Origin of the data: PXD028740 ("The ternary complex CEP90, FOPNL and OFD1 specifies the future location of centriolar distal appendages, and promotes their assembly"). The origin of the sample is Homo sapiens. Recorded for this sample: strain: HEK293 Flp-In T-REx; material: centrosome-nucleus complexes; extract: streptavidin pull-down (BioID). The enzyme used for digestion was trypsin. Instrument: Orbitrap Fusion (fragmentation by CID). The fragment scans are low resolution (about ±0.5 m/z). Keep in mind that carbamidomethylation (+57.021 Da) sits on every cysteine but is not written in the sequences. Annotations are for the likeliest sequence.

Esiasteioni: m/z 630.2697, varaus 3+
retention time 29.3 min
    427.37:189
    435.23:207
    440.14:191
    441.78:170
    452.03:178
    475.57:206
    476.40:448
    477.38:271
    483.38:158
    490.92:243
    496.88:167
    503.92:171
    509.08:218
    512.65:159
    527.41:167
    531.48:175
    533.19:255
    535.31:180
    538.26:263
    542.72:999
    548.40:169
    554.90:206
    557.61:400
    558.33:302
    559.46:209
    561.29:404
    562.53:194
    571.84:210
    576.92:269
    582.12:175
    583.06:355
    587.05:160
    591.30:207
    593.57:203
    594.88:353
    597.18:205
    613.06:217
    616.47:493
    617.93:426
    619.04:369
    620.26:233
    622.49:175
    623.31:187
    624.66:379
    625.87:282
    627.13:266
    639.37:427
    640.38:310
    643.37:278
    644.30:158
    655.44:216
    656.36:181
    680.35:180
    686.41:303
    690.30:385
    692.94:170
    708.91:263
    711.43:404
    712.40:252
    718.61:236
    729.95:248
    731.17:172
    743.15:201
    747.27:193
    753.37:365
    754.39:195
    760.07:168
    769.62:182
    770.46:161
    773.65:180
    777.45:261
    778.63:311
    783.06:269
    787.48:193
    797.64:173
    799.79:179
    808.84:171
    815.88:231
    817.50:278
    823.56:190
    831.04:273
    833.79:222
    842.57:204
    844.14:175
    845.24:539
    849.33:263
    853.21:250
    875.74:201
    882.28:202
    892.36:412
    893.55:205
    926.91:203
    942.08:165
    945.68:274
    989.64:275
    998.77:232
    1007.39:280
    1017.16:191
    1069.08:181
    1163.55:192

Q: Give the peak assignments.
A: {"y4": 561.29, "y5 +E": 690.30, "y7 +DS": 892.36, "y8 +D": 1007.39, "b4": 476.40, "b5 +Y": 639.37, "b6 +N": 753.37, "b7++ +E": 441.78, "precursor-H2O+++": 624.66, "b6 isotope": 754.39, "y7 isotope": 893.55}

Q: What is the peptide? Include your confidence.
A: RTAFYNEDDSEEEQR
Confidence: very strong

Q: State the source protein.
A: PH-interacting protein (PHIP, Q8WWQ0), residues 1774 to 1788.

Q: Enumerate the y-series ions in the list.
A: y4, y5, y7 and y8.

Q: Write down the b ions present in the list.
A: b4, b5, b6 and b7.

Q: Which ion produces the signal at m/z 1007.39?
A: Ion y8 is the peak at m/z 1007.39: the last 8 residues (DDSEEEQR), charge 1+.